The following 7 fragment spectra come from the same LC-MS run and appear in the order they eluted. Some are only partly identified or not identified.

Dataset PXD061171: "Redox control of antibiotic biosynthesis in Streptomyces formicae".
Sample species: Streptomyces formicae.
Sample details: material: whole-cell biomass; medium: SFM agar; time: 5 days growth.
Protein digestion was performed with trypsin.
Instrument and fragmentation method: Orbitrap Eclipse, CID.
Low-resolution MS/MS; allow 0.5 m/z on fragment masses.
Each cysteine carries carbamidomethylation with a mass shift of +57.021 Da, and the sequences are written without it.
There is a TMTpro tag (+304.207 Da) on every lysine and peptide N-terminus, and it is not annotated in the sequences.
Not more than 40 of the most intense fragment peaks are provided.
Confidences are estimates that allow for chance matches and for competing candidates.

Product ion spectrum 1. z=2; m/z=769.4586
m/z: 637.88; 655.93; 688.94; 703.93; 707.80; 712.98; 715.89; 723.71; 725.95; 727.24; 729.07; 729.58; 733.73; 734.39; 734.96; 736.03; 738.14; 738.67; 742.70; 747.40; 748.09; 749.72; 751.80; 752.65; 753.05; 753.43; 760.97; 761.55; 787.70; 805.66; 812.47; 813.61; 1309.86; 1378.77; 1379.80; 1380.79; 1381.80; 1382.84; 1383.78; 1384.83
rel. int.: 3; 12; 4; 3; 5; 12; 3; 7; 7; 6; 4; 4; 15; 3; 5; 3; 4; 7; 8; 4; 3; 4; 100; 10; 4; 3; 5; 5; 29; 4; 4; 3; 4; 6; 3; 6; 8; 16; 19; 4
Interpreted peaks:
812.47	y4
Best hit: HAGRPYTK
How sure: 0.90
Not ruled out: -
Mods: only the fixed ones; Monoisotopic mass: 1536.9022 Da; Share of listed intensity explained: 1%

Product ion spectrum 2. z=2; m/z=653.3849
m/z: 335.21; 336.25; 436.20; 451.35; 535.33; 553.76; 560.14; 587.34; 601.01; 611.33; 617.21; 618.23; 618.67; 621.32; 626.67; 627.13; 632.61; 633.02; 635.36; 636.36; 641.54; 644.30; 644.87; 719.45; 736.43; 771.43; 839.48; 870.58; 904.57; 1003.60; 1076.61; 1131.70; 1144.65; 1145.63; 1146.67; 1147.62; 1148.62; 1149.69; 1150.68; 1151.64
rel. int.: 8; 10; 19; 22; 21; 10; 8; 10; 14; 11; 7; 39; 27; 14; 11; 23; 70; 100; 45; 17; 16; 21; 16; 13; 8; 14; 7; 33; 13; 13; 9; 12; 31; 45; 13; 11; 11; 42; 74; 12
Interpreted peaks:
587.34	y5
771.43	y7 +LA
870.58	y8 +V
436.20	b1 +M
535.33	b2 +V
719.45	b4 +LA
904.57	b6 +GQ
1003.60	b7 +V
1131.70	b8 +Q
644.30	p-H2O++
Best hit: MVLAGQVQR
How sure: 0.99
Not ruled out: -
Mods: only the fixed ones; Monoisotopic mass: 1304.7559 Da; Share of listed intensity explained: 19%

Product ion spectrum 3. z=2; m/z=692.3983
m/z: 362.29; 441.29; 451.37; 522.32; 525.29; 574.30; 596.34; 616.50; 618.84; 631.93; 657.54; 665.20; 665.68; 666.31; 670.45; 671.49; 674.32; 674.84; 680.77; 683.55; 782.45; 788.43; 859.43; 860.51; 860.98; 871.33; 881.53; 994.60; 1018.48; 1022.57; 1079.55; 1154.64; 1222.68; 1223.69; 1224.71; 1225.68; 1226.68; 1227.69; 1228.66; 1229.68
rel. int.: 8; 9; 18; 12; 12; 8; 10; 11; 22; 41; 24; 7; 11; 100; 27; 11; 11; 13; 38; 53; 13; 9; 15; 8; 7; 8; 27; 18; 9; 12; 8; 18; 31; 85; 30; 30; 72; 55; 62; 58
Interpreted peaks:
788.43	y8
859.43	y9 +A
1022.57	y10 +Y
362.29	b1 +G
525.29	b2 +Y
596.34	b3 +A
782.45	b5 +SV
881.53	b6 +V
994.60	b7 +L
665.20	b4-H2O
683.55	p-H2O++
860.51	y9 M+1
Best hit: GYASVVLTGGR
How sure: 0.90
Not ruled out: -
Mods: only the fixed ones; Monoisotopic mass: 1382.7843 Da; Share of listed intensity explained: 19%

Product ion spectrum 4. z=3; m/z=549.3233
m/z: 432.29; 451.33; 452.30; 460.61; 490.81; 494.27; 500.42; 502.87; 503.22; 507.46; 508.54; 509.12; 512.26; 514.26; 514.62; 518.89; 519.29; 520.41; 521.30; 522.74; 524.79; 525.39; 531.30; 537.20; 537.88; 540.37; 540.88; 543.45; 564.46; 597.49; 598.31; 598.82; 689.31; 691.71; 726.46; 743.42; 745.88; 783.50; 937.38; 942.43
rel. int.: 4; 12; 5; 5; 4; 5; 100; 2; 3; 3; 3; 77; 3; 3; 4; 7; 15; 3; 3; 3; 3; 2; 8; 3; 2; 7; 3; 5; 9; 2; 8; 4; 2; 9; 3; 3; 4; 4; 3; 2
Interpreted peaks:
451.33	y1 +K
726.46	y4 +FAG
432.29	y5++ +H
564.46	y7++ +YT
519.29	b2 +TL
783.50	b4 +YT
598.31	b8++
452.30	y1 M+1
520.41	b2 M+1
Best hit: TLYTHFAGK
How sure: 0.95
Not ruled out: -
Mods: only the fixed ones; Monoisotopic mass: 1644.9485 Da; Share of listed intensity explained: 18%

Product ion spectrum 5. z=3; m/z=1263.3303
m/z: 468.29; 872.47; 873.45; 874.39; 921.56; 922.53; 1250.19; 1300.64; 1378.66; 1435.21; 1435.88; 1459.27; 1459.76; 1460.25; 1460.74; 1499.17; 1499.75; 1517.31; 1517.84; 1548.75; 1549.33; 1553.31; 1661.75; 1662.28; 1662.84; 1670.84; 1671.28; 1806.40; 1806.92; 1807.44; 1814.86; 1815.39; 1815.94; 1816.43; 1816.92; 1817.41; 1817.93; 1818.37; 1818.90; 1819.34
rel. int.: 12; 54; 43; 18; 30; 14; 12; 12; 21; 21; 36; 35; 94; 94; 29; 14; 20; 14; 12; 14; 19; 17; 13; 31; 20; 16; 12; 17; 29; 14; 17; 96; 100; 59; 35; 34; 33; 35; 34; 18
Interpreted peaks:
921.56	y6
1378.66	y11
1459.27	y25++
468.29	b1 +Y
872.47	b5
922.53	y6 M+1
Best hit: YAFADGYVTGNQTSIRPYTSGSLIGAVNEK
How sure: 0.60
Not ruled out: -

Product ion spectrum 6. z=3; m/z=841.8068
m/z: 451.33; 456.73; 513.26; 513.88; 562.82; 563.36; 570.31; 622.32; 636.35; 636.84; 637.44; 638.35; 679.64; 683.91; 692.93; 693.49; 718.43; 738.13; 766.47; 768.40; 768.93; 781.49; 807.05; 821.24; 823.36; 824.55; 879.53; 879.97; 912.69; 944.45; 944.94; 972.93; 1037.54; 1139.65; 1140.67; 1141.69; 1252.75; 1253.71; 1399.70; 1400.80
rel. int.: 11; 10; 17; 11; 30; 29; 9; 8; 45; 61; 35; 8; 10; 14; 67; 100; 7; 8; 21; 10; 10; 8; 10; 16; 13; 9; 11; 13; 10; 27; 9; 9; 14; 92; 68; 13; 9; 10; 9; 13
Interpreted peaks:
451.33	y1 +K
637.44	y3 +GE
766.47	y4 +E
879.53	y5 +L
1139.65	y7 +PY
570.31	y7++
1252.75	y8 +L
1399.70	y9 +F
718.43	b5
456.73	b7++ +HG
513.26	b8++ +L
562.82	b9++ +V
636.84	b10++ +F
692.93	b11++ +L
823.36	b13++ +PY
879.97	b14++ +L
944.45	b15++ +E
972.93	b16++ +G
1037.54	b17++ +E
1253.71	b10-H2O
683.91	b11-H2O++
638.35	y3 M+1
1140.67	y7 M+1
Best hit: STPGAHGLVFLPYLEGEK
How sure: 0.99
Not ruled out: -
Mods: only the fixed ones; Monoisotopic mass: 2522.4030 Da; Share of listed intensity explained: 64%

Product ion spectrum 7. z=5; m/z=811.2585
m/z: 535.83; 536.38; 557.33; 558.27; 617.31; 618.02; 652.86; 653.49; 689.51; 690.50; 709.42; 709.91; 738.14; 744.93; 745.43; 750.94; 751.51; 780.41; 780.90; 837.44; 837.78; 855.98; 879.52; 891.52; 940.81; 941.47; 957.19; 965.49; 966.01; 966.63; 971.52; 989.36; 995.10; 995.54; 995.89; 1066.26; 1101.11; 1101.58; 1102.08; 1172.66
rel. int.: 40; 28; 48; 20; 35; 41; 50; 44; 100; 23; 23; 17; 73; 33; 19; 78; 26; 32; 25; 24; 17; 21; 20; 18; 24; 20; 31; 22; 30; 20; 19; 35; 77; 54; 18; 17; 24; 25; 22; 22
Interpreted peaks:
557.33	y5
617.31	y8++ +EDK
652.86	y9++ +A
744.93	y11++ +AL
780.41	y12++ +A
1101.58	y18++
957.19	y26+++
995.10	y27+++ +N
1066.26	y29+++ +NV
689.51	b4
971.52	b7 +PAN
709.42	y10++ or y17-H2O+++
558.27	y5 M+1
690.50	b4 M+1
Best hit: LGLTPANVNGAGQIVAAGTLEQLAALAEDKPEGVR
How sure: 0.90
Not ruled out: -
Mods: only the fixed ones; Monoisotopic mass: 4051.2563 Da; Share of listed intensity explained: 41%